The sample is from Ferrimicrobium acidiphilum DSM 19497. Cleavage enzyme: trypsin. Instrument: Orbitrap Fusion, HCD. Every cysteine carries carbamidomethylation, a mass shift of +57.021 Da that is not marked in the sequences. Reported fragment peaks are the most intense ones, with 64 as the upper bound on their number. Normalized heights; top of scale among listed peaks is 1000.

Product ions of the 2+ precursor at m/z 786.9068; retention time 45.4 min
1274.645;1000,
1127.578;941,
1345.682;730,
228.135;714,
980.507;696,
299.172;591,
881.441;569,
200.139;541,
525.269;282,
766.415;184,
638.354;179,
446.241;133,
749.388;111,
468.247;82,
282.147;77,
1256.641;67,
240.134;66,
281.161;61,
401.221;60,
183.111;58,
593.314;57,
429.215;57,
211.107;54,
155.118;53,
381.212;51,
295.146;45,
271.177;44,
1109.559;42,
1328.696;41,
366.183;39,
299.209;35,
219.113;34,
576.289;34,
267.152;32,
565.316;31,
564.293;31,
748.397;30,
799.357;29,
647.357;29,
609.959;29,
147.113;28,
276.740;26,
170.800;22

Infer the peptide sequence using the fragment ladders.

The precursor ion at m/z 786.9068 carries charge 2+, so its neutral mass is 1571.799 Da.

y ions, from the C-terminus, starting at water plus a proton (19.018):
y1 147.113: +128.095 = K
y3 381.212: +234.099 = possibly A + Y, or F + S, or H + P
y4 468.247: +87.035 = S
y5 525.269: +57.022 = G
y6 638.354: +113.085 = L/I
y7 766.415: +128.061 = Q
y8 881.441: +115.026 = D
y9 980.507: +99.066 = V
y10 1127.578: +147.071 = F
y11 1274.645: +147.067 = F
y12 1345.682: +71.037 = A
Remaining mass between the last y ion and MH+: 227.12 = possibly A + R, or L/I + N, or Q + V

b ladder as read from the N-terminus, with a proton (1.007) as the base:
b2 228.135: +227.128 = possibly A + R, or L/I + N, or Q + V
b3 299.172: +71.037 = A
b4 446.241: +147.069 = F
b5 593.314: +147.073 = F

Partial sequence: (227.128 Da)AFFVDQLGS(234.099 Da)K. Leu and Ile weigh the same, so both are written L.

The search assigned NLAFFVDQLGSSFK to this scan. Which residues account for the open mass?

227.128 Da is NL, whose residues add up to 227.127.
234.099 Da is SF, whose residues add up to 234.100.
Its calculated mass is 1571.798 Da, and the precursor gives 1571.799.

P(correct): 99%
Ions assigned: [(147.11, "y1"), (200.14, "a2"), (211.11, "b2-NH3"), (219.11, "int(AF)"), (228.14, "b2"), (267.15, "int(FF-CO)"), (271.18, "a3"), (281.16, "b3-H2O"), (282.15, "b3-NH3"), (295.15, "int(FF)"), (299.17, "b3"), (366.18, "int(AFF)"), (381.21, "y3"), (429.22, "b4-NH3"), (446.24, "b4"), (468.25, "y4"), (525.27, "y5"), (564.29, "y10 2+"), (565.32, "a5"), (576.29, "b5-NH3"), (593.31, "b5"), (638.35, "y6"), (748.40, "y7-H2O"), (749.39, "y7-NH3"), (766.42, "y7"), (881.44, "y8"), (980.51, "y9"), (1109.56, "y10-H2O"), (1127.58, "y10"), (1256.64, "y11-H2O"), (1274.65, "y11"), (1345.68, "y12")]